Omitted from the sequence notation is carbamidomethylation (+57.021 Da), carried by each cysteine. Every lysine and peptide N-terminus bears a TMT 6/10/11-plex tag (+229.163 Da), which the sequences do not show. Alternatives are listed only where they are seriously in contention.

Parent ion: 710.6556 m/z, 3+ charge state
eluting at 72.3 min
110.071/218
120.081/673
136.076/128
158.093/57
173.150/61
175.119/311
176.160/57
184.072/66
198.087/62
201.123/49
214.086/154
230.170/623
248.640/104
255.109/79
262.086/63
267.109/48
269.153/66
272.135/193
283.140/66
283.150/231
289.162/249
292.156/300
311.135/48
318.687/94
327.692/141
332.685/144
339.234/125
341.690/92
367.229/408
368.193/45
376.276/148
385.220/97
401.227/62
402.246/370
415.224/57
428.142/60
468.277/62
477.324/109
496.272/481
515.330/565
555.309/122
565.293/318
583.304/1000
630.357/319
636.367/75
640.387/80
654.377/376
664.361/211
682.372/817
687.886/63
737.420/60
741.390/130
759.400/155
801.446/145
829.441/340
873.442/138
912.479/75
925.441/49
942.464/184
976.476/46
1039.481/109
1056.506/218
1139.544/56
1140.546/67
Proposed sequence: HESVFM[Oxidation]NS[Phospho]NEDILNR, 99%
Elemental formula: C83[13C]4H138N24[15N]O33PS
Precursor error: -0.1 ppm
Cleavages seen: 13 of 14
From protein: Uncharacterized protein (PF3D7_0724700, C0H4P2)
Location: 2017-2031
Organism: Plasmodium falciparum
Order taken from the database: N7-S8
What each peak is:
  175.119 y1
  289.162 y2
  402.246 y3
  515.330 y4
  630.357 y5
  759.400 y6
  873.442 y7
  367.229 b1
  496.272 b2
  248.640 b2(2+)
  583.304 b3
  292.156 b3(2+)
  682.372 b4
  341.690 b4(2+)
  829.441 b5
  415.224 b5(2+)
  976.476 b6
  158.093 y1-17
  272.135 y2-17
  385.220 y3-17
  741.390 y6-18
  942.464 y8-98
  1056.506 y9-98
  565.293 b3-18
  283.150 b3-18(2+)
  664.361 b4-18
  332.685 b4-18(2+)
  912.479 b6-64
  339.234 a1
  468.277 a2
  555.309 a3
  654.377 a4
  801.446 a5
  262.086 M[Oxidation]N internal
  110.071 H immonium
  120.081 F immonium
  230.170 intact tag

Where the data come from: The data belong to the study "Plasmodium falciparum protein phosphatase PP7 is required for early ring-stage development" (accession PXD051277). Sample origin: Plasmodium falciparum 3D7. Proteins were subjected to digestion with trypsin. Acquired on Orbitrap Eclipse with HCD.